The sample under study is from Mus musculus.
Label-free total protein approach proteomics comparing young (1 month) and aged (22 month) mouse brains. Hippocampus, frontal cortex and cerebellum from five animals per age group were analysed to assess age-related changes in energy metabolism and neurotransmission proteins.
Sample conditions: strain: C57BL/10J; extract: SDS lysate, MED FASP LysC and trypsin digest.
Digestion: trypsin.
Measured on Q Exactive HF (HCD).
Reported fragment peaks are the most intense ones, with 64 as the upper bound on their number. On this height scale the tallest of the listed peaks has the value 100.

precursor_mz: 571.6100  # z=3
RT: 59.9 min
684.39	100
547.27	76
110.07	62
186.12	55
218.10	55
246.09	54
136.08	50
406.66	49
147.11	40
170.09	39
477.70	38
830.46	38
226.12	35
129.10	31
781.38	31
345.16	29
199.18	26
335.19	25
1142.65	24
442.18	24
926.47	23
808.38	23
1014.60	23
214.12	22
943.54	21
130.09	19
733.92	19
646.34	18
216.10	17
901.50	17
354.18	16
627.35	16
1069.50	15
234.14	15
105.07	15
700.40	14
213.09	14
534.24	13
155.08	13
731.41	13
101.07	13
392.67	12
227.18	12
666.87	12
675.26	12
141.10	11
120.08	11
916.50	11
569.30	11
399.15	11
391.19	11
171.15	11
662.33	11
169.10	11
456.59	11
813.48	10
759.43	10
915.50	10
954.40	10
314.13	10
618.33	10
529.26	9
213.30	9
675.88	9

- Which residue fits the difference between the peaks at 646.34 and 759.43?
  Gap 113.09: leucine or isoleucine (L/I), residue mass 113.08.

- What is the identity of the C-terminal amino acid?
  That is lysine (K).

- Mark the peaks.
  imm H (110.07) | imm F (120.08) | y(1)-H2O (129.10) | y(1)-NH3 (130.09) | y(1) (147.11) | b(2) (155.08) | y(2) (234.14) | internal PDT (314.13) | y(3) (335.19) | b(4) (399.15) | b(7)++ (406.66) | b(8)++ (442.18) | b(9)++ (477.70) | y(5)-H2O (529.26) | b(10)++ (534.24) | y(5) (547.27) | y(6) (646.34) | b(6) (675.26) | y(7) (759.43) | y(15)++ (808.38) | y(8) (830.46) | y(9) (901.50) | b(9) (954.40)

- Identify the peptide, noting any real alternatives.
    PGEDFEHAALVPDTSK	near certain

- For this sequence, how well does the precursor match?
  Theory gives m/z 571.6091; the error is then +1.7 ppm.